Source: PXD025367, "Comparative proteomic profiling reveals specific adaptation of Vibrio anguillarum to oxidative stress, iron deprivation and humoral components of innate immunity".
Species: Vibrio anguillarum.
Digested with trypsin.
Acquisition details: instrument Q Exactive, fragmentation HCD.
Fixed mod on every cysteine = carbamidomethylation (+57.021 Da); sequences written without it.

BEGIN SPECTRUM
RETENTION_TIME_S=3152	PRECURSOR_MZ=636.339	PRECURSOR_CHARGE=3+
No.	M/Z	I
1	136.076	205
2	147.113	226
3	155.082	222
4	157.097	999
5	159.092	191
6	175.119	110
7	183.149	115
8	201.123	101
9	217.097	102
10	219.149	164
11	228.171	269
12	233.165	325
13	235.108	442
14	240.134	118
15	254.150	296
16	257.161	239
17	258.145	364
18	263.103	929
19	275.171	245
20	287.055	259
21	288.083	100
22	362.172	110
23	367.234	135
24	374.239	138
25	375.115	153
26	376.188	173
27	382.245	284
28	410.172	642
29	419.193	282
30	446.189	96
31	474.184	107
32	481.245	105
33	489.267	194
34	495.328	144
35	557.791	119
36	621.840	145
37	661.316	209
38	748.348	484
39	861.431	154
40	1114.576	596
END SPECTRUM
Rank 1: (carb)-IFDFVKPGVISGDDVQK - very likely, 90%
Mods: carbamylation on the N-terminus
Molecular formula: C87H135N21O27
Theoretical neutral mass: 1905.9836 Da
Protein match: Fructose-bisphosphate aldolase (fbaA, A0A191W1B9)
Protein positions: 4-20
Precursor neutral mass: 1905.995 Da
Order not shown by the fragments: F2-D3, F4-V5, P7-V9, G12-D13
Assignments:
157.097 b1
263.103 int(FD)
410.172 int(FDF)
1114.576 y11
748.348 y7
235.108 int(FD-28)
258.145 y2-17
254.150 int(PGV)
382.245 int(VKPG)
419.193 b3
228.171 int(VK)
275.171 y2
257.161 y2-18
147.113 y1
155.082 int(PG)
661.316 y6
489.267 y4
861.431 y8
375.115 int(SGDD)
621.840 y12^2+
374.239 y3
367.234 int(PGVI)
557.791 y11^2+
362.172 int(DFV)
201.123 int(IS)
288.083 int(GDD)